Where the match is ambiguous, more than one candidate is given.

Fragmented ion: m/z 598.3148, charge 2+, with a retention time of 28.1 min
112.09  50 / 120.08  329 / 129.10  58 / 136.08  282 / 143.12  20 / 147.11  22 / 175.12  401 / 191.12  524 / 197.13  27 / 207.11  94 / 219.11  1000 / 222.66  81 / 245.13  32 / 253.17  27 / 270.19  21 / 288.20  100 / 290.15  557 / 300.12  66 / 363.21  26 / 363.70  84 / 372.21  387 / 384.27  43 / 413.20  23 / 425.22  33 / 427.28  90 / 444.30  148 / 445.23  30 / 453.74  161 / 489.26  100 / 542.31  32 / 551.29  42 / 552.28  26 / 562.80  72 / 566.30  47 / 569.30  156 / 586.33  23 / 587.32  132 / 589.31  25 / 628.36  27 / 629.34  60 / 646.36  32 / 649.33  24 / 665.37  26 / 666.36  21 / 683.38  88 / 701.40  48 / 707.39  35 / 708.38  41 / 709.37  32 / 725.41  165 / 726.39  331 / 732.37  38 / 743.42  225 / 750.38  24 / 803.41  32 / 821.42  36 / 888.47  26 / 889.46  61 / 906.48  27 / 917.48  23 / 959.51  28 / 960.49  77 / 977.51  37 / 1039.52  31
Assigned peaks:
  175.12 y1 +R
  444.30 y3 +LR
  646.36 y5 +SD
  743.42 y6 +P
  372.21 y6 2+
  906.48 y7 +Y
  453.74 y7 2+
  977.51 y8 +A
  489.26 y8 2+
  562.80 y9 2+ +F
  219.11 b2 +AF
  290.15 b3 +A
  427.28 y3-NH3
  542.31 y4-NH3
  628.36 y5-H2O
  629.34 y5-NH3
  725.41 y6-H2O
  726.39 y6-NH3
  363.21 y6-H2O 2+
  363.70 y6-NH3 2+
  888.47 y7-H2O
  889.46 y7-NH3
  445.23 y7-NH3 2+
  959.51 y8-H2O
  960.49 y8-NH3
  191.12 a2
  589.31 precursor-H2O 2+
  270.19 int(LR)
  300.12 int(PSD)
  413.20 int(PSDL)
  569.30 int(PSDLR)
  112.09 imm R-NH3
  120.08 imm F
  136.08 imm Y
Top candidate: AFAYPSDLRR
P(correct): 98%
Molecular formula: C54H82N16O15 | Theoretical neutral mass: 1194.6146 Da | Precursor error: +0.4 ppm | Cleavages seen: 7 of 9 | Residues whose order the peaks leave open: S6-D7, L8-R9

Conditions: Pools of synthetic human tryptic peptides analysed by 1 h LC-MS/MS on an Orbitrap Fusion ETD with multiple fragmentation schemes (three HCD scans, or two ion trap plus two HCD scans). Sample details: run type: standard. Fragmentation: HCD. These are synthetic peptides, not a digest.